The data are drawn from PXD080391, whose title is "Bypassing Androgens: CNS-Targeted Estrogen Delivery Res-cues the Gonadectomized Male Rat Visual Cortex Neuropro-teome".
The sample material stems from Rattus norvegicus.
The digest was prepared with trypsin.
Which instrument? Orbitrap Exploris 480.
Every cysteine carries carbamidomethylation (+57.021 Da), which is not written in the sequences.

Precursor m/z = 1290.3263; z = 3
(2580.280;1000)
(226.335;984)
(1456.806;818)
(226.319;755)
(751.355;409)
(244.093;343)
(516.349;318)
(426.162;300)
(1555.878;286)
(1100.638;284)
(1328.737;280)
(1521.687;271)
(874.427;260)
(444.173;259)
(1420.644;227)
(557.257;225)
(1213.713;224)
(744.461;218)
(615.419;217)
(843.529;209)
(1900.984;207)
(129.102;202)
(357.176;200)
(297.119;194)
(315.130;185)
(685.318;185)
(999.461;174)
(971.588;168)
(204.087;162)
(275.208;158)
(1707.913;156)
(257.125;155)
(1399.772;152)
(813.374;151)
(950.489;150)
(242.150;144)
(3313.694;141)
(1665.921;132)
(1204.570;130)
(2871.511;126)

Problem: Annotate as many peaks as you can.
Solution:
275.208 y(2)
516.349 y(4)
615.419 y(5)
744.461 y(6)
843.529 y(7)
971.588 y(8)
1100.638 y(9)
1213.713 y(10)
1328.737 y(11)
1399.772 y(12)
1456.806 y(13)
1555.878 y(14)
1900.984 y(17)
315.130 b(3)
444.173 b(4)
557.257 b(5)
685.318 b(6)
813.374 b(7)
999.461 b(8)
129.102 y(1)-H2O
297.119 b(3)-H2O
426.162 b(4)-H2O
242.150 int(LQ)
244.093 int(NE)
257.125 int(QQ)
357.176 int(NEL)

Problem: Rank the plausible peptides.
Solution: EANELQQWINEKEAALTSEEVGADLEQVEVLQKK
ID confidence: 90%

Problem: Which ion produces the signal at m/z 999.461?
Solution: The ion b(8) gives the peak at m/z 999.461; it corresponds to the first 8 residues (EANELQQW), charge 1+.

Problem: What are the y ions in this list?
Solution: y2, y4, y5, y6, y7, y8, y9, y10, y11, y12, y13, y14 and y17.

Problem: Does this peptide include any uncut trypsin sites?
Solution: 2, after K12 and K33.

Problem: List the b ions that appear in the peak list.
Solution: b3, b4, b5, b6, b7 and b8.